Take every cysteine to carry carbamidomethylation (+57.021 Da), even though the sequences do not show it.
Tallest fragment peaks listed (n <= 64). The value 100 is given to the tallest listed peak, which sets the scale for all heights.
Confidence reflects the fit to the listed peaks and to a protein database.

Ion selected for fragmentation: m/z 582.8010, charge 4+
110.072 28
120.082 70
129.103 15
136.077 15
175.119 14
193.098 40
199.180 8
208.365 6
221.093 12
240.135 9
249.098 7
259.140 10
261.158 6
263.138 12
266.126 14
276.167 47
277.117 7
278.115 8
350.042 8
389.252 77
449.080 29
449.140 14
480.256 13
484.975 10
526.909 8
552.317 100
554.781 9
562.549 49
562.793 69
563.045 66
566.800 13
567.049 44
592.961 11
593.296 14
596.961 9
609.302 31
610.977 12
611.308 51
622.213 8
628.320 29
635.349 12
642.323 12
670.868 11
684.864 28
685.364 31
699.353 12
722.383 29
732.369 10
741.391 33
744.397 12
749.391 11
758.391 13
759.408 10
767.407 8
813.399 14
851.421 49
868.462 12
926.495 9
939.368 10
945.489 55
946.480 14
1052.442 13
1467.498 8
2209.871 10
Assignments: 175.119 y1+ +R, 276.167 y2+ +T, 389.252 y3+ +L, 552.317 y4+ +Y, 699.353 y5+ +M[+15.9949], 813.399 y6+ +N, 266.126 b2+ +HQ, 480.256 b4+ +TL, 609.302 b5+ +E, 722.383 b6+ +L, 851.421 b7+ +E, 554.781 b9++ +KE, 628.320 b10++ +F, 684.864 b11++ +L, 758.391 b12++ +F, 592.961 b14+++ +NM[+15.9949], 259.140 y2-NH3+, 635.349 y5-CH4SO+, 249.098 b2-NH3+, 749.391 b12-H2O++, 566.800 precursor-CH4SO++++, 261.158 internal FL, 277.117 internal EF, 110.072 H immonium, 120.082 F immonium, 136.077 Y immonium, 593.296 b14+++ isotope, 685.364 b11++ isotope
Peptide call: HQTLELEKEFLFNM[+15.9949]YLTR, 0.99
Formula: C106H162N26O31S | Monoisotopic mass: 2327.1620 Da | Error: +5.5 ppm | Matched intensity: 50% | Bonds covered: 14 of 17

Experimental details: The sample was sourced from Homo sapiens. Peptides were generated by digestion with trypsin. These are HCD spectra.